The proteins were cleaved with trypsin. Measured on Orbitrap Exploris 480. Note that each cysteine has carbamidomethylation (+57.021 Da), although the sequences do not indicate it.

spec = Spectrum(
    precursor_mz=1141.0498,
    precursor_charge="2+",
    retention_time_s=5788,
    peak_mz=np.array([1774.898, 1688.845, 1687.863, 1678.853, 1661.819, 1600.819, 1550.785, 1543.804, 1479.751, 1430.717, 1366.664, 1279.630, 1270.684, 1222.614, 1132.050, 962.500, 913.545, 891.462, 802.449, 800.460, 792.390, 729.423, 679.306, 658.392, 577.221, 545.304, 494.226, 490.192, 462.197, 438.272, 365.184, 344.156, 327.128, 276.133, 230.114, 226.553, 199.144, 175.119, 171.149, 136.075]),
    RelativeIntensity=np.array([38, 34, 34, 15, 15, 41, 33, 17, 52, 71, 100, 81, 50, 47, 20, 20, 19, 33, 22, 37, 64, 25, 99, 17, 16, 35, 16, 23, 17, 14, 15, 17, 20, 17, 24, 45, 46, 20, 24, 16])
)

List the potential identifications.
1. QTNYSSGLCMPEIAALGALER 99%

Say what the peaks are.
* 1430.717 = y13
* 792.390 = y15-NH3²⁺
* 1270.684 = y12
* 1600.819 = y15
* 1774.898 = y17
* 800.460 = y8
* 545.304 = y5
* 1687.863 = y16
* 729.423 = y7
* 230.114 = b2
* 490.192 = b4-NH3
* 327.128 = b3-NH3
* 1132.050 = p-H2O²⁺
* 175.119 = y1
* 913.545 = y9
* 344.156 = b3
* 1543.804 = y14
* 658.392 = y6
* 577.221 = b5-NH3
* 136.075 = immonium Y
Likely interfering peptide: VVVGTFQALSGPYAVIGQEMSK, charge 2, m/z 1141.10; its peaks: b2 199.144, y3 365.184, y4 494.226, y6 679.306, b8 802.449, y8 891.462, y9 962.500, y11 1222.614, y12 1279.630, y13 1366.664, y14 1479.751, y15 1550.785, y16 1678.853